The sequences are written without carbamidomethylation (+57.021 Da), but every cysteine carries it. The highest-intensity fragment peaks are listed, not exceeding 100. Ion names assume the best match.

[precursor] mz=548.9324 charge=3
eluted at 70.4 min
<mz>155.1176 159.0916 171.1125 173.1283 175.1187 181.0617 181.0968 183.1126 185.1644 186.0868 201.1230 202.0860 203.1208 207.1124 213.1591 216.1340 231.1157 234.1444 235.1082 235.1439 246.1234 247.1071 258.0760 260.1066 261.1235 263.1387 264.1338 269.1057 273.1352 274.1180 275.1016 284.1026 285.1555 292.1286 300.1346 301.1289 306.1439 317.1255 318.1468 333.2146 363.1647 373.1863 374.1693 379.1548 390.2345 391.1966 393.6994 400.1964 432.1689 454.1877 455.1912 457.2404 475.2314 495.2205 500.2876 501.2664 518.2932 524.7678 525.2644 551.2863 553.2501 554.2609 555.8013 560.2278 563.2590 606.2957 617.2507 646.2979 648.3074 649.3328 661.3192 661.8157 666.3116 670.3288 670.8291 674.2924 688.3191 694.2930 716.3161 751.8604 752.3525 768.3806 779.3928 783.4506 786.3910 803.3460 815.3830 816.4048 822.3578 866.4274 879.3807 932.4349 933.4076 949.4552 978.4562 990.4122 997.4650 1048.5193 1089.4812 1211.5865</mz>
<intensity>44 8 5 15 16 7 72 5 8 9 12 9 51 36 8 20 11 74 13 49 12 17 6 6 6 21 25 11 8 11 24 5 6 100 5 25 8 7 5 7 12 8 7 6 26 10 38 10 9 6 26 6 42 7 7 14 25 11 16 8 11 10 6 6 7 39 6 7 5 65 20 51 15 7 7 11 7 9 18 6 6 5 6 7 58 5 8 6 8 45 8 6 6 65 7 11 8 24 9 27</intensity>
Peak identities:
* 234.1444 = y2
* 333.2146 = y3
* 390.2345 = y4
* 518.2932 = y5
* 649.3328 = y6
* 786.3910 = y7
* 393.6994 = y7++
* 949.4552 = y8
* 475.2314 = y8++
* 1048.5193 = y9
* 524.7678 = y9++
* 1211.5865 = y10
* 606.2957 = y10++
* 670.3288 = y11++
* 751.8604 = y12++
* 306.1439 = b3
* 216.1340 = y2-H2O
* 500.2876 = y5-H2O
* 501.2664 = y5-NH3
* 768.3806 = y7-H2O
* 932.4349 = y8-NH3
* 661.3192 = y11-H2O++
* 661.8157 = y11-NH3++
* 285.1555 = internal-QGV
* 317.1255 = internal-MQG
* 363.1647 = internal-AYQ
* 391.1966 = internal-QYV
* 400.1964 = internal-VYH
* 432.1689 = internal-YHM
* 454.1877 = internal-HMQG
* 455.1912 = internal-YQY
* 554.2609 = internal-YQYV
* 560.2278 = internal-YHMQ
* 563.2590 = internal-YVYH
* 670.8291 = y11++ iso1
Ranking: {"AAYQYVYHMQGVSK": "very high, 99%"}
Mods: none
Chemical formula: C75H109N19O21S
Calculated monoisotopic mass: 1643.7766 Da
Intensity explained: 44%
Cleavages seen: 11 of 13
Source protein: Energy-dependent translational throttle protein EttA (ettA, Q5LW96)
Neutral mass: 1643.775 Da
Residues the ladder does not order: S13-K14
Likely co-fragmented peptide: VMSIDSSMVK, 2+, precursor 548.77. Ions: b2 231.1157, b3 318.1468, y5 551.2863, y6 666.3116, y7 779.3928, y8 866.4274, y9 997.4650

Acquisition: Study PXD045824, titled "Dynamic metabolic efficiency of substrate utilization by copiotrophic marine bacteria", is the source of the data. The study covers Alteromonas macleodii and Ruegeria pomeroyi DSS-3. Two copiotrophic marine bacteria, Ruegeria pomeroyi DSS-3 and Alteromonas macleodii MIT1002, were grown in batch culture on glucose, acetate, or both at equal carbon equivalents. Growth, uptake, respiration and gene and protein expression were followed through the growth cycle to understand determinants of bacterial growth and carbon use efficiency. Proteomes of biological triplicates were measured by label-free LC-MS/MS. The proteins had been digested by trypsin. The mass spectrometer was Orbitrap Fusion.